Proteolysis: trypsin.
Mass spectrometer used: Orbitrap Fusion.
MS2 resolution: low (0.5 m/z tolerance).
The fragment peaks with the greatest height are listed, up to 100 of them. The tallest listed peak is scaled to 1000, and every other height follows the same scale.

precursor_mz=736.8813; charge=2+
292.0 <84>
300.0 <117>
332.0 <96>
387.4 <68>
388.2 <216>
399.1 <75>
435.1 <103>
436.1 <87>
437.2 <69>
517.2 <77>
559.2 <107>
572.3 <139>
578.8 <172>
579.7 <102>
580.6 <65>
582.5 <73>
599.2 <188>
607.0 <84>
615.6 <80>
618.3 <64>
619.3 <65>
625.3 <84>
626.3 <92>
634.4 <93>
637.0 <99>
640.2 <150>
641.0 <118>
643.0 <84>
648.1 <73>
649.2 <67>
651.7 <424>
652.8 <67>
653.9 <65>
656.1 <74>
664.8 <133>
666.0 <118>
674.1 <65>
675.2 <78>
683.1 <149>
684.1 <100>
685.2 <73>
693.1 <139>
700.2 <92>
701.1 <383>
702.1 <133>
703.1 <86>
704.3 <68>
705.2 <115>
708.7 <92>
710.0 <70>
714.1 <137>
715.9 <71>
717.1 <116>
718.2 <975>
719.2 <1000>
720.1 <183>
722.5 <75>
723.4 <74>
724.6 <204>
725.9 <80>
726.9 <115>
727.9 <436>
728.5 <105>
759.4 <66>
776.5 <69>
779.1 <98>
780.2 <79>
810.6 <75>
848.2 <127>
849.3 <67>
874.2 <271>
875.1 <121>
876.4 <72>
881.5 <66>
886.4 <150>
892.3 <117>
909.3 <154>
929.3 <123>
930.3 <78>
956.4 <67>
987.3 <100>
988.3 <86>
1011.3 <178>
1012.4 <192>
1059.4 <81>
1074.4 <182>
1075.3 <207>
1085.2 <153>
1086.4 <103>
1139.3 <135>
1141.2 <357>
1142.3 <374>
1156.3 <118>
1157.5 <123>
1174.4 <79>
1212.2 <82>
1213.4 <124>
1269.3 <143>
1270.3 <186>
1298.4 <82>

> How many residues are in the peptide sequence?
Residue count: 14.

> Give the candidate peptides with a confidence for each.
{"AEVVSLDELEGGVR": "very strong"}

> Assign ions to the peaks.
* 300.0 = b3+
* 388.2 = y4+
* 399.1 = b4+
* 517.2 = y5+
* 599.2 = b6+
* 637.0 = y12++
* 701.1 = y13++
* 714.1 = b7+
* 727.9 = prec-H2O++
* 759.4 = y7+
* 874.2 = y8+
* 875.1 = y8+ iso1
* 956.4 = b9+
* 987.3 = y9+
* 1074.4 = y10+
* 1085.2 = b10+
* 1086.4 = b10+ iso1
* 1142.3 = b11+
* 1298.4 = b13+

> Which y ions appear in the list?
y4, y5, y7, y8, y9, y10, y12 and y13.

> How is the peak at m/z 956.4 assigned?
m/z 956.4 is b9+: the first 9 residues (AEVVSLDEL), charge 1+.

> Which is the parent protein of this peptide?
3-dehydroquinate synthase, chloroplastic (KP509_12G093200, A0A8T2TL65), residues 309 to 322.